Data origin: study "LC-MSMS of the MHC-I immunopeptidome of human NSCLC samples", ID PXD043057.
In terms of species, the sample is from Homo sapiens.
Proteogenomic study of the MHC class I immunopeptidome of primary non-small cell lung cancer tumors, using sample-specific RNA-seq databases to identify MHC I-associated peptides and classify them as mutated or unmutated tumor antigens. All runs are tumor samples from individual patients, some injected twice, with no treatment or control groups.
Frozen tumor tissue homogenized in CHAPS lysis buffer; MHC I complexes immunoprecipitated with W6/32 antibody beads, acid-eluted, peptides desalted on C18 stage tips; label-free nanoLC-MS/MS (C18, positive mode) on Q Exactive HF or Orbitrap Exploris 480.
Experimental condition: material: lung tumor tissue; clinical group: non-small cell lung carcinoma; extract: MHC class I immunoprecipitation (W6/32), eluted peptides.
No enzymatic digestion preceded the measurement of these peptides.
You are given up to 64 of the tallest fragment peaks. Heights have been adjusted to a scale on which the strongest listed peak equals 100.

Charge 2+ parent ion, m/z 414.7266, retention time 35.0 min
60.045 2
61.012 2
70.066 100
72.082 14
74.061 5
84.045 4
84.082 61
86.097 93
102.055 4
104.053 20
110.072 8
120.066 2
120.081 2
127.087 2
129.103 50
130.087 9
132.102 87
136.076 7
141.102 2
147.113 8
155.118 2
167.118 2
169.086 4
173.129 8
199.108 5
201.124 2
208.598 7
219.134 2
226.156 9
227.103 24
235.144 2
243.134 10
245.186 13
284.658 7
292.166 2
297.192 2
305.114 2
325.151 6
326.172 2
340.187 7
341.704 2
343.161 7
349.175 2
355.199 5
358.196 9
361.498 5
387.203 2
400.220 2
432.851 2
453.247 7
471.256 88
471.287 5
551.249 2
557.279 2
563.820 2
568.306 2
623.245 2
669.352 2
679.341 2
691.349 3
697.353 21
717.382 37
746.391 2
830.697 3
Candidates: {"KPSSAPEL": "high, 95%"}
Modifications: none | Elemental formula: C36H61N9O13 | Theoretical neutral mass: 827.4389 Da | Error: -0.3 ppm | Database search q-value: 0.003 | Protein match: Coatomer subunit epsilon (COPE, O14579) | Protein positions: 74-81
Peak identities:
60.045 2 S immonium
61.012 2 n/a
70.066 100 P immonium
72.082 14 n/a
74.061 5 n/a
84.045 4 E-18 immonium
84.082 61 K-17 immonium
86.097 93 L/I immonium
102.055 4 E immonium
104.053 20 n/a
110.072 8 n/a
120.066 2 n/a
120.081 2 n/a
127.087 2 n/a
129.103 50 n/a
130.087 9 n/a
132.102 87 y1
136.076 7 n/a
141.102 2 n/a
147.113 8 n/a
155.118 2 n/a
167.118 2 n/a
169.086 4 n/a
173.129 8 n/a
199.108 5 int PE-28
201.124 2 n/a
208.598 7 n/a
219.134 2 n/a
226.156 9 b2
227.103 24 int PE
235.144 2 n/a
243.134 10 y2-18
245.186 13 n/a
284.658 7 b6^2+
292.166 2 n/a
297.192 2 n/a
305.114 2 n/a
325.151 6 n/a
326.172 2 n/a
340.187 7 y3-18
341.704 2 n/a
343.161 7 int PSSA
349.175 2 b7^2+
355.199 5 n/a
358.196 9 y3
361.498 5 n/a
387.203 2 n/a
400.220 2 b4
432.851 2 n/a
453.247 7 b5-18
471.256 88 b5
471.287 5 n/a
551.249 2 n/a
557.279 2 n/a
563.820 2 n/a
568.306 2 b6
623.245 2 n/a
669.352 2 a7
679.341 2 b7-18
691.349 3 n/a
697.353 21 b7
717.382 37 n/a
746.391 2 n/a
830.697 3 n/a